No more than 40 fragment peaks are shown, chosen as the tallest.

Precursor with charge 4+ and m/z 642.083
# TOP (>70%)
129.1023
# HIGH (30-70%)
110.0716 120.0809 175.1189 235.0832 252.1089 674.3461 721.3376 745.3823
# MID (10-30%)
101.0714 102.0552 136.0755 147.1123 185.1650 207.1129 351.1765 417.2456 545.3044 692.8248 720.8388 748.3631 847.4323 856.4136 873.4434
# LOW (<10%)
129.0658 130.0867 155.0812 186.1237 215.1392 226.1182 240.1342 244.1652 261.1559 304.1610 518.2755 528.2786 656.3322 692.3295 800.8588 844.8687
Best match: NHVGKPLLKM[Oxidation]DLNSEQAEQLER - very likely, 90%
Molecular formula: C108H181N33O37S | Theoretical neutral mass: 2564.3017 Da | Matched intensity: 51% | Cleavages seen: 9 of 21 | Source protein: Protein FAM98B (FAM98B, Q52LJ0) | Protein positions: 188-209 | Protein's organism: Homo sapiens | Neutral mass: 2564.303 Da
Fragment annotation:
- immonium Q, 101.0714
- immonium E, 102.0552
- immonium H, 110.0716
- y1, 175.1189
- internal GK, 186.1237
- b2-NH3, 235.0832
- b2, 252.1089
- y2, 304.1610
- b3, 351.1765
- y3, 417.2456
- y4-NH3, 528.2786
- y4, 545.3044
- y5-H2O, 656.3322
- y5, 674.3461
- y6, 745.3823
- y7-NH3, 856.4136
- y7, 873.4434

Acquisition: organism=Homo sapiens. Experimental condition: material: fibroblast cells; treatment: interleukin 1-beta; extract: nuclear protein fraction; method: data-dependent LC-MS/MS, Q Exactive, label-free. Digestion protease: trypsin. Precursors were fragmented using HCD.